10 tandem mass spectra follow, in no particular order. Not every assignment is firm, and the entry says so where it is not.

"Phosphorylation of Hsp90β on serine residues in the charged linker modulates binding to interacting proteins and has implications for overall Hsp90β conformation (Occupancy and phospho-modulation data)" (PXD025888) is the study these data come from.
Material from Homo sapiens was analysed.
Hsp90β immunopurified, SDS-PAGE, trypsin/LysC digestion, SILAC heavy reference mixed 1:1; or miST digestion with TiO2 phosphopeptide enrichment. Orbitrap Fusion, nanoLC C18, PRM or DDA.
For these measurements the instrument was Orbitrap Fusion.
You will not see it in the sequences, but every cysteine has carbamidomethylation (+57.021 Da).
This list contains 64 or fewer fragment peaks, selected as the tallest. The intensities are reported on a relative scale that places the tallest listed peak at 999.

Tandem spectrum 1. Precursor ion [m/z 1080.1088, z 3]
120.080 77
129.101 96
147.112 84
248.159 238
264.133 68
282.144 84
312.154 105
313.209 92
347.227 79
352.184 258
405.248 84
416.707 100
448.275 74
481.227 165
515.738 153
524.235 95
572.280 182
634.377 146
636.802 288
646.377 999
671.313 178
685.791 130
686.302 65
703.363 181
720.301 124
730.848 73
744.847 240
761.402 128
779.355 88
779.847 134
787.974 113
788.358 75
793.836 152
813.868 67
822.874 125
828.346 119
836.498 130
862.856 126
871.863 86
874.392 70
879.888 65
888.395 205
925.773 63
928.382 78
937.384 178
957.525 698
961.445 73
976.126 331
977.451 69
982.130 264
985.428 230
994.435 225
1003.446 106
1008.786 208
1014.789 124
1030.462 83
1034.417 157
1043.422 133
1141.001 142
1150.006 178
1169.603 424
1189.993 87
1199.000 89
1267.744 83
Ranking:
- RRQFDEES(+79.97)LES(+79.97)FSS(+79.97)MPDPVDPTTVTK, 50%
- RRQFDEES(+79.97)LES(+79.97)FS(+79.97)SMPDPVDPTTVTK, 40%
Positional isomers that this scan does not fully resolve.
Protein match: Pericentriolar material 1 protein (PCM1, Q15154)
Location: 1250-1275
Species: Homo sapiens
Neutral mass: 3237.305 Da
Labelled peaks (best match): 120.08 -> imm F | 129.10 -> y1-H2O | 147.11 -> y1 | 248.16 -> y2 | 312.15 -> internal DPV | 313.21 -> b2 | 347.23 -> y3 | 352.18 -> b5++ | 416.71 -> b6++ | 448.28 -> y4 | 481.23 -> b7++ | 515.74 -> b8-H3PO4++ | 524.24 -> internal PDPVD | 572.28 -> b9-H3PO4++ | 636.80 -> b10-H3PO4++ | 646.38 -> y6 | 685.79 -> b10++ | 686.30 -> b10++ isotope | 703.36 -> b5 | 720.30 -> b11-H3PO4++ | 761.40 -> y7 | 793.84 -> b12-H3PO4++ | 957.53 -> y9 | 961.45 -> b7 | 1030.46 -> b8-H3PO4 | 1169.60 -> y11

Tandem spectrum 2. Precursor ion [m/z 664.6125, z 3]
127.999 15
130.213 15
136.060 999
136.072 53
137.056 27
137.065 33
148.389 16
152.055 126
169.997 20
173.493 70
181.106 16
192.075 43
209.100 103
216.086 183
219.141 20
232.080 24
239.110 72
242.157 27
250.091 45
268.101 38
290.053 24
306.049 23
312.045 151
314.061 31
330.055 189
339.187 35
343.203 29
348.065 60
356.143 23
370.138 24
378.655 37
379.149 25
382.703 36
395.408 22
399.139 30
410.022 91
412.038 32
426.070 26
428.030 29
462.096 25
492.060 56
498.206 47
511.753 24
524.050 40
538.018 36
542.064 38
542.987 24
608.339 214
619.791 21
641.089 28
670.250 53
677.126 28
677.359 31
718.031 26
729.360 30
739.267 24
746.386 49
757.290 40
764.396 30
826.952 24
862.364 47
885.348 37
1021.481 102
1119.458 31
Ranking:
- THCVGDSQSSASS(+79.97)PPATSK(+8.01), 95%
Modified residues: phosphorylation on S13 and a heavy SILAC label on K19
Chemical formula: C69[13C]6H123N22[15N]2O35PS
Calculated mass: 1990.8183 Da
Matched intensity: 20%
Bond coverage: 10 of 18
Protein match: Zinc finger protein 335 (ZNF335, Q9H4Z2)
Location: 980-998
Species: Homo sapiens
Neutral mass: 1990.816 Da
Labelled peaks: 239.11 -> b2 | 242.16 -> y2 | 339.19 -> y7-H3PO4++ | 343.20 -> y3 | 370.14 -> b7-H2O++ | 379.15 -> b7++ | 382.70 -> y8-H3PO4++ | 399.14 -> b3 | 498.21 -> b4 | 608.34 -> y6 | 670.25 -> b6 | 677.36 -> y7-H3PO4 | 739.27 -> b7-H2O | 757.29 -> b7 | 764.40 -> y8-H3PO4 | 862.36 -> y8 | 885.35 -> b8

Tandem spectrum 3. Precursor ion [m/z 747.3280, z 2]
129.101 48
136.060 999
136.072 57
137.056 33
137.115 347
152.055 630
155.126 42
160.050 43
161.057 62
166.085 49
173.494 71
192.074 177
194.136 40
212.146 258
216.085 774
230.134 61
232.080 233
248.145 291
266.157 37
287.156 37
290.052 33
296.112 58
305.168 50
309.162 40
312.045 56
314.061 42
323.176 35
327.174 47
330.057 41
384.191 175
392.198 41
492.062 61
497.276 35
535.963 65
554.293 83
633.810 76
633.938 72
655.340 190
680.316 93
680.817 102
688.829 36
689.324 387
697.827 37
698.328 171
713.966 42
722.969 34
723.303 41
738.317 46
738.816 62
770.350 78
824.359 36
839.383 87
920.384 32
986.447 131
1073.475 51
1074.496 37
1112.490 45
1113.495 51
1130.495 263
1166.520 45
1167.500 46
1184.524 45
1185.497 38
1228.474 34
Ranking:
- EK(+8.01)GSFS(+79.97)DTGLGDGK(+8.01), 80%
- EK(+8.01)GS(+79.97)FSDTGLGDGK(+8.01), 15%
Positional isomers that this scan does not fully resolve.
Protein match: Thyroid hormone receptor-associated protein 3 (THRAP3, Q9Y2W1)
Location: 374-387
Species: Homo sapiens
Neutral mass: 1492.641 Da
Labelled peaks (best match): 137.12 -> y1-H2O | 155.13 -> y1 | 194.14 -> y2-H2O | 212.15 -> y2 | 248.15 -> b2-H2O | 266.16 -> b2 | 305.17 -> b3-H2O | 309.16 -> y3-H2O | 323.18 -> b3 | 327.17 -> y3 | 384.19 -> y4 | 392.20 -> b4-H2O | 497.28 -> y5 | 554.29 -> y6 | 633.81 -> y13-H3PO4++ | 655.34 -> y7 | 698.33 -> precursor-H3PO4++ | 738.32 -> precursor-H2O++ | 738.82 -> precursor-NH3++ | 770.35 -> y8 | 839.38 -> y9-H3PO4 | 986.45 -> y10-H3PO4 | 1073.48 -> y11-H3PO4 | 1074.50 -> y11-H3PO4 isotope | 1130.50 -> y12-H3PO4 | 1184.52 -> b12-H3PO4 | 1228.47 -> y12

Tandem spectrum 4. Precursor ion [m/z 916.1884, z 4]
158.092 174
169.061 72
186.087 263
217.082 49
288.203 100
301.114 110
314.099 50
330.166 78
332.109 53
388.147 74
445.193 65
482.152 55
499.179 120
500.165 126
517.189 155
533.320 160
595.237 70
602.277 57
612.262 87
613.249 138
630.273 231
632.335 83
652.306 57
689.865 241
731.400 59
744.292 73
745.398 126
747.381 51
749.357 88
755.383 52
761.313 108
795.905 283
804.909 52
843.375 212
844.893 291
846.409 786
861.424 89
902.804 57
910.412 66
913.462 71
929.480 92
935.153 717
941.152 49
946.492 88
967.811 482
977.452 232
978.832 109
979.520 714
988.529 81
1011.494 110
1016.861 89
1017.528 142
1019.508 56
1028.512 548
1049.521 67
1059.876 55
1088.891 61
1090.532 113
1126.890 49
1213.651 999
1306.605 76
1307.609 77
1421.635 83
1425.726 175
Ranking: no confident match
Neutral mass: 3660.724 Da

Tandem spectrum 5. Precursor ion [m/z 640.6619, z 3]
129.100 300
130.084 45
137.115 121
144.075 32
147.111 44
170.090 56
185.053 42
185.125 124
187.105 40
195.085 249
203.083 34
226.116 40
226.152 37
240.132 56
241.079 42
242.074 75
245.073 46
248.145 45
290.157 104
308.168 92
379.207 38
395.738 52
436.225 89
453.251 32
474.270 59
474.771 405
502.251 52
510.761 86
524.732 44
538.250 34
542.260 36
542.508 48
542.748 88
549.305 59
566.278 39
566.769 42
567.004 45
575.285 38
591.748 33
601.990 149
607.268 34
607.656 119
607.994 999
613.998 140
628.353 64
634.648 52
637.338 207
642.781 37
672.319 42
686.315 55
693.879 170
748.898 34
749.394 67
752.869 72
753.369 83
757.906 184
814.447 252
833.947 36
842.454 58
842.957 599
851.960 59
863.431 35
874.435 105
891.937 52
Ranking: no peptide assigned
Neutral mass: 1918.964 Da

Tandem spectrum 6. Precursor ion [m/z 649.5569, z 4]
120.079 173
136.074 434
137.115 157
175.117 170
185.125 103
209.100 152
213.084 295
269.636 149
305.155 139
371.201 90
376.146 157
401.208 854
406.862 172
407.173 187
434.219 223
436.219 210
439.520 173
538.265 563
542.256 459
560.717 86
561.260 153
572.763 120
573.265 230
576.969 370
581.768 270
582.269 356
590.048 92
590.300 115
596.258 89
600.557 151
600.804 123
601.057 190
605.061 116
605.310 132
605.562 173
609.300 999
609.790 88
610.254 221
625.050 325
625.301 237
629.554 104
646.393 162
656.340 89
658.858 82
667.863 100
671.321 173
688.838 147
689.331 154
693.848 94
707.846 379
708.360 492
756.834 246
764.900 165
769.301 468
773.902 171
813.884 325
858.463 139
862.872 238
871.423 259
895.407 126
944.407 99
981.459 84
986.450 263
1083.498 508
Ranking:
- AHRS(+79.97)PAS(+79.97)PRVPPVPDYVAHPER, 99%
Modified residues: phosphorylation on S4 and phosphorylation on S7
Chemical formula: C108H169N35O36P2
Calculated mass: 2594.1945 Da
Matched intensity: 73%
Bond coverage: 13 of 21
Protein match: U5 small nuclear ribonucleoprotein TSSC4 (TSSC4, Q9Y5U2)
Location: 140-161
Species: Homo sapiens
Neutral mass: 2594.198 Da
Labelled peaks: 136.07 -> imm Y | 175.12 -> y1 | 209.10 -> b2 | 213.08 -> internal PD | 269.64 -> y4++ | 305.16 -> y5++ | 376.15 -> internal PDY | 401.21 -> y3 | 407.17 -> b10+++ | 434.22 -> b4-H3PO4 | 436.22 -> y7++ | 439.52 -> b11+++ | 538.27 -> y4 | 542.26 -> y9++ | 560.72 -> b9++ | 561.26 -> b10-H3PO4++ | 576.97 -> y15+++ | 609.30 -> y5 | 609.79 -> b11-H3PO4++ | 610.25 -> b10++ | 625.05 -> precursor-H3PO4++++ | 625.30 -> precursor-H3PO4++++ isotope | 646.39 -> internal PRVPPV | 671.32 -> internal PVPDYV | 688.84 -> y12++ | 689.33 -> y12++ isotope | 707.85 -> b13-H3PO4++ | 708.36 -> y6 | 756.83 -> b13++ | 769.30 -> b7-H3PO4 | 813.88 -> b15-H3PO4++ | 862.87 -> b15++ | 871.42 -> y7 | 895.41 -> b16-H3PO4++ | 944.41 -> b16++ | 986.45 -> y8 | 1083.50 -> y9

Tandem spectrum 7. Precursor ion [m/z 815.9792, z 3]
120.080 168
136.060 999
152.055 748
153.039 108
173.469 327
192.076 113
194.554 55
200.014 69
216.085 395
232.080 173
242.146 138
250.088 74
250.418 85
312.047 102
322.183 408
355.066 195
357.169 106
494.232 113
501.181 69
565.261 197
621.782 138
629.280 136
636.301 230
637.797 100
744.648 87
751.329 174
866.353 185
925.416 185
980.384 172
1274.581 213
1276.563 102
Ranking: no confident match
Neutral mass: 2444.916 Da

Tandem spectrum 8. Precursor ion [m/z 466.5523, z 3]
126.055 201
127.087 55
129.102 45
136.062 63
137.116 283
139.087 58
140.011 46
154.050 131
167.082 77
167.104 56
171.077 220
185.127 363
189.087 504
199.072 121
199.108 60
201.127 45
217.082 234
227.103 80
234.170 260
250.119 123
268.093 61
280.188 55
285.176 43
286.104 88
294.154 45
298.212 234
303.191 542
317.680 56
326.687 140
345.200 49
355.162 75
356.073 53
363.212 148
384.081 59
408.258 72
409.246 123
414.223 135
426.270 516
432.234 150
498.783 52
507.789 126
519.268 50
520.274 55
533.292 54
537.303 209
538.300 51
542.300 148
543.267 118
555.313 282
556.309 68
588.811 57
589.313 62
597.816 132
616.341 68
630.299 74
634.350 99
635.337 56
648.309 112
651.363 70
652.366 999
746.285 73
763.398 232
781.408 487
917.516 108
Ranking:
- SES(+79.97)PK(+8.01)EPEQLR(+10.01), 98%
Modified residues: phosphorylation on S3, a heavy SILAC label on K5 and a heavy SILAC label on R11
Chemical formula: C42[13C]12H91N10[15N]6O24P
Calculated mass: 1396.6354 Da
Matched intensity: 67%
Bond coverage: 9 of 10
Neutral mass: 1396.635 Da
Labelled peaks: 185.13 -> y1 | 189.09 -> a2 | 199.07 -> b2-H2O | 199.11 -> internal EP-CO | 217.08 -> b2 | 227.10 -> internal EP | 234.17 -> internal PK(+8.01) | 286.10 -> b3-H3PO4 | 298.21 -> y2 | 317.68 -> y5-H2O++ | 326.69 -> y5++ | 345.20 -> internal PK(+8.01)E-H2O | 355.16 -> internal PEQ | 363.21 -> internal PK(+8.01)E | 384.08 -> b3 | 408.26 -> y3-H2O | 409.25 -> y3-NH3 | 426.27 -> y3 | 498.78 -> y8-H2O++ | 507.79 -> y8++ | 519.27 -> b5-H3PO4 | 537.30 -> y4-H2O | 538.30 -> y4-H2O isotope | 542.30 -> y9-H3PO4++ | 555.31 -> y4 | 556.31 -> y4 isotope | 589.31 -> internal PK(+8.01)EPE | 634.35 -> y5-H2O | 635.34 -> y5-NH3 | 648.31 -> b6-H3PO4 | 652.37 -> y5 | 746.29 -> b6 | 763.40 -> y6-H2O | 781.41 -> y6 | 917.52 -> y7

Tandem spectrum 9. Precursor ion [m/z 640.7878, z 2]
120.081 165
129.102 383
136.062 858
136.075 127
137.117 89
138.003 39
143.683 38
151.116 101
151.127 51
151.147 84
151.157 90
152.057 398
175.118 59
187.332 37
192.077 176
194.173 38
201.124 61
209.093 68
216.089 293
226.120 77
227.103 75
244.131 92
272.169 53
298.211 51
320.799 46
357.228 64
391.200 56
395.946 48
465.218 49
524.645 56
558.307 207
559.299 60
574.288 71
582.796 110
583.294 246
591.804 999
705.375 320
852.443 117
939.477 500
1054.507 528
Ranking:
- KDSFFS(+79.97)NISR, 75%
- KDSFFSNIS(+79.97)R, 20%
Positional isomers that this scan does not fully resolve.
Protein match: TBC1 domain family member 5 (TBC1D5, Q92609)
Location: 562-571
Species: Homo sapiens
Neutral mass: 1279.561 Da
Labelled peaks (best match): 120.08 -> imm F | 175.12 -> y1 | 201.12 -> internal IS | 226.12 -> b2-H2O | 227.10 -> b2-NH3 | 244.13 -> b2 | 357.23 -> y3-H2O | 558.31 -> y5-H3PO4 | 591.80 -> precursor-H3PO4++ | 705.38 -> y6-H3PO4 | 852.44 -> y7-H3PO4 | 939.48 -> y8-H3PO4 | 1054.51 -> y9-H3PO4

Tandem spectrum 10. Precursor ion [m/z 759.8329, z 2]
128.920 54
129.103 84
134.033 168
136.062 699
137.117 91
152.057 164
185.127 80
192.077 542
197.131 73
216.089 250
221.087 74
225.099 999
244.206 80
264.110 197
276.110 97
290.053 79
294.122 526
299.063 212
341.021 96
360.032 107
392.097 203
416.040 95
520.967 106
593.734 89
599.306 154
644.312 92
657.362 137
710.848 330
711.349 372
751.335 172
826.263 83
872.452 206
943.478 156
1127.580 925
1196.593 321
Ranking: unknown
Neutral mass: 1517.651 Da